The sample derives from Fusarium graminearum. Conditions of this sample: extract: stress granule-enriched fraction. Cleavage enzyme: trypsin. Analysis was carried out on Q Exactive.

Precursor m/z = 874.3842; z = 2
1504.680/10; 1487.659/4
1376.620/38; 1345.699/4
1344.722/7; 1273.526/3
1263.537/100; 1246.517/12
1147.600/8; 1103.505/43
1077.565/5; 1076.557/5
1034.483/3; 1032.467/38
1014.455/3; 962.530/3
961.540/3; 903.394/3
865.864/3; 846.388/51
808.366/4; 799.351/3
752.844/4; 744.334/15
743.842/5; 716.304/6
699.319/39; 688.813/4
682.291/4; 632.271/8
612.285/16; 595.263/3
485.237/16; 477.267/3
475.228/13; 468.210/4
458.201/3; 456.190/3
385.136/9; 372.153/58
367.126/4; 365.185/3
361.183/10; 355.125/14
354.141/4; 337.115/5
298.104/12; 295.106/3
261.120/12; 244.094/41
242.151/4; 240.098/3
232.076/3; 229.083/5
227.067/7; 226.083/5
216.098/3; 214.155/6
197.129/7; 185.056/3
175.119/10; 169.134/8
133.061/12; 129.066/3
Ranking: {"DQQIC(cam)AWFSHNGER": "almost certain, 99%"}
Matched intensity: 81% | Bonds covered: 11 of 13 | Protein match: Eukaryotic translation initiation factor 3 subunit I (TIF34, A0A2H3FFC3) | Precursor neutral mass: 1746.754 Da | Order not fixed by the main ion series: D1-Q2, G12-E13
Matched peaks: 175.119 (y1) | 361.183 (y3) | 475.228 (y4) | 612.285 (y5) | 699.319 (y6) | 846.388 (y7) | 1032.467 (y8) | 1103.505 (y9) | 1263.537 (y10) | 632.271 (y10(2+)) | 1376.620 (y11) | 688.813 (y11(2+)) | 1504.680 (y12) | 752.844 (y12(2+)) | 244.094 (b2) | 372.153 (b3) | 485.237 (b4) | 716.304 (b6) | 458.201 (y4-NH3) | 595.263 (y5-NH3) | 682.291 (y6-NH3) | 1014.455 (y8-H2O) | 1246.517 (y10-NH3) | 1487.659 (y12-NH3) | 743.842 (y12-H2O(2+)) | 744.334 (y12-NH3(2+)) | 808.366 (y13-NH3(2+)) | 226.083 (b2-H2O) | 227.067 (b2-NH3) | 354.141 (b3-H2O) | 355.125 (b3-NH3) | 468.210 (b4-NH3) | 216.098 (a2) | 865.864 (precursor-NH3(2+)) | 214.155 (internal-QI-CO) | 232.076 (internal-C(cam)A) | 242.151 (internal-QI)